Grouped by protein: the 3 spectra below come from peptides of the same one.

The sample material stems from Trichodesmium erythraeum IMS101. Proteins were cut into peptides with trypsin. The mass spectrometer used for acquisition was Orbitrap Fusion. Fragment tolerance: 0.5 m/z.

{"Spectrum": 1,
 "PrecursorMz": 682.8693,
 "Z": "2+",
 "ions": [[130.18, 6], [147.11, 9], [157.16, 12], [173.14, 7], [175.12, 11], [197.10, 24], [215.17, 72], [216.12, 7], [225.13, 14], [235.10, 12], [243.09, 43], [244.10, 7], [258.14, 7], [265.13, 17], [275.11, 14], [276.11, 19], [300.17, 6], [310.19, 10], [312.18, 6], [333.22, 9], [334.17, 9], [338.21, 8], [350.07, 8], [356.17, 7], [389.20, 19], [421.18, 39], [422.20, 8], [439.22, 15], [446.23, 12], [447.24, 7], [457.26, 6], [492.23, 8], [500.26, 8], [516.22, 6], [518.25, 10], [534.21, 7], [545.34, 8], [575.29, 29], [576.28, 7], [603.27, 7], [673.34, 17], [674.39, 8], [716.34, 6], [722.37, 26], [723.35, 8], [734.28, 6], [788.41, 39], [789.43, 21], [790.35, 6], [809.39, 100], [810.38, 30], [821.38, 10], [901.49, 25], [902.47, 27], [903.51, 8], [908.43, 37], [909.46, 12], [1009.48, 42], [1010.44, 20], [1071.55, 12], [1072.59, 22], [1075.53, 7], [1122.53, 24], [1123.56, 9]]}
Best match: ELLTVSFGELEK - confident
Marked peaks: y1-NH3 = 130.18, y1 = 147.11, a2 = 215.17, b2-H2O = 225.13, b2 = 243.09, y2-H2O = 258.14, y2 = 276.11, b3-H2O = 338.21, b3 = 356.17, y3 = 389.20, b4-H2O = 439.22, b4 = 457.26, y4-H2O = 500.26, y4 = 518.25, y5 = 575.29, y5 M+1 = 576.28, y6 = 722.37, y6 M+1 = 723.35, b7 = 790.35, y7 = 809.39, y7 M+1 = 810.38, y8 = 908.43, y8 M+1 = 909.46, y9 = 1009.48, y9 M+1 = 1010.44, b10-H2O = 1071.55, y10 = 1122.53, y10 M+1 = 1123.56

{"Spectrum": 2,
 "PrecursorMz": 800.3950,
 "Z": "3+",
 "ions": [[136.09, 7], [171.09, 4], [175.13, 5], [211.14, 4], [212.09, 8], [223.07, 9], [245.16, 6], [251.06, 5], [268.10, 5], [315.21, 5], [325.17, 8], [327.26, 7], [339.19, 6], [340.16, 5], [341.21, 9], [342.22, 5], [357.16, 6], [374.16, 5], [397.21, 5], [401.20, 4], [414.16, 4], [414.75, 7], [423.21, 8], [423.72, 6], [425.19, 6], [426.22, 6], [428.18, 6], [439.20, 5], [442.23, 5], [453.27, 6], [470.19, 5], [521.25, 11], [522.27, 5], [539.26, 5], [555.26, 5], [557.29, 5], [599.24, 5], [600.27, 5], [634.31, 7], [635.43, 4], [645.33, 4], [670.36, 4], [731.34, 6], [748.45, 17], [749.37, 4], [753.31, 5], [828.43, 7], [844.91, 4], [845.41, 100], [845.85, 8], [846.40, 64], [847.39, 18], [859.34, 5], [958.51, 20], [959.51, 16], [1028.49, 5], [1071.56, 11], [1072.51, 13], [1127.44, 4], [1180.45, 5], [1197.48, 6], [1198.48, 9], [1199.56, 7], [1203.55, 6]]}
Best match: SYYNDESPLGAMIIPNIFQAR - confident
Marked peaks: imm Y = 136.09, y1 = 175.13, a2 = 223.07, b2 = 251.06, y3-NH3 = 357.16, y3 = 374.16, b3 = 414.16, y7++ = 423.21, y4 = 521.25, y4 M+1 = 522.27, b11++ = 599.24, y5 = 634.31, y6-NH3 = 731.34, y6 = 748.45, y6 M+1 = 749.37, y7-NH3 = 828.43, y7 = 845.41, b7 = 859.34, y8 = 958.51, y9 = 1071.56, b11-NH3 = 1180.45, b11 = 1197.48

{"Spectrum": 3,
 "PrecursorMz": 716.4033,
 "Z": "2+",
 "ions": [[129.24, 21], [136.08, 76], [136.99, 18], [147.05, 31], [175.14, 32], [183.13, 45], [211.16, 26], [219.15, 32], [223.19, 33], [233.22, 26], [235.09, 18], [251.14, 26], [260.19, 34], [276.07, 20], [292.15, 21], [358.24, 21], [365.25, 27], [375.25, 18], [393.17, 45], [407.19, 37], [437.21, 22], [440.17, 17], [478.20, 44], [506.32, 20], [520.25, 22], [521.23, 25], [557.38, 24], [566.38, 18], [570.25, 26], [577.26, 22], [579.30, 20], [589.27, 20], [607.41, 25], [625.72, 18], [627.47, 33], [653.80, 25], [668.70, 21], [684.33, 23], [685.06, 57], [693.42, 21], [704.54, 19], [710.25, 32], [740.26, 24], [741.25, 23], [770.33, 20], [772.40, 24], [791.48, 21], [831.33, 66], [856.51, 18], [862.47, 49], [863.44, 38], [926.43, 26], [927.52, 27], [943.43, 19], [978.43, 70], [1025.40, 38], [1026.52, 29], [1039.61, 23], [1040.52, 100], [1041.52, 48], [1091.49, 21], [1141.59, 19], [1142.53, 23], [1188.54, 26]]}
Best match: VGVHIADVAYFIK - confident
Marked peaks: imm Y = 136.08, y1 = 147.05, y2 = 260.19, a4 = 365.25, b4-H2O = 375.25, b4 = 393.17, y3 = 407.19, b5 = 506.32, y9++ = 520.25, y4 = 570.25, b6 = 577.26, y6 = 740.26, b8 = 791.48, b9 = 862.47, y8 = 926.43, b10 = 1025.40, b10 M+1 = 1026.52, y9 = 1039.61

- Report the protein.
  RNAse R (Tery_1511, Q115M8).

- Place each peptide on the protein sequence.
  ELLTVSFGELEK (255-266), VGVHIADVAYFIK (285-297), SYYNDESPLGAMIIPNIFQAR (428-448).

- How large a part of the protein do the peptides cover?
  Covered: 46 of 766 residues = 6%.